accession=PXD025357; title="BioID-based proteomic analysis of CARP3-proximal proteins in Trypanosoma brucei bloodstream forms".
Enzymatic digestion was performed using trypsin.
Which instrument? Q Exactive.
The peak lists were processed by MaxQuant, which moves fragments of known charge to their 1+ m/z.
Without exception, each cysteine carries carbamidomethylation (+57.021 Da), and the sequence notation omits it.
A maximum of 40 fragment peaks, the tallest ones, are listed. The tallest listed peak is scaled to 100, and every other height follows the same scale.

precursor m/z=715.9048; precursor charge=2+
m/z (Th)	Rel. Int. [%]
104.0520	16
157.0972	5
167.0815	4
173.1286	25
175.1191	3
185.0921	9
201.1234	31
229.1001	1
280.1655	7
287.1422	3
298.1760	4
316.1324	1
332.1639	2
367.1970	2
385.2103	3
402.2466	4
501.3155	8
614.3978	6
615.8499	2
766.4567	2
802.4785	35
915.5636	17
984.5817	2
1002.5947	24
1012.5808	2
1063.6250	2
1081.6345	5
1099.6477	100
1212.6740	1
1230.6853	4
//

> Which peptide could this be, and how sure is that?
1. SLMPSLSTLVNLR	99%

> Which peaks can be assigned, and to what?
M immonium	104.0520
internal PS-28	157.0972
internal PS-18	167.0815
a2	173.1286
y1	175.1191
internal PS	185.0921
b2	201.1234
internal MP	229.1001
internal PSL-18	280.1655
internal PSL	298.1760
internal MPS	316.1324
b3	332.1639
internal PSLS	385.2103
y3	402.2466
y4	501.3155
y5	614.3978
y11^2+	615.8499
y7	802.4785
y8	915.5636
y9-18	984.5817
y9	1002.5947
y10-18	1081.6345
y10	1099.6477
y11-18	1212.6740
y11	1230.6853

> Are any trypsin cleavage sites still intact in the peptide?
Missed sites: 0.

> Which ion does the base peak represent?
m/z 1099.6477 is labelled y10, which refers to the last 10 residues (PSLSTLVNLR), charge 1+.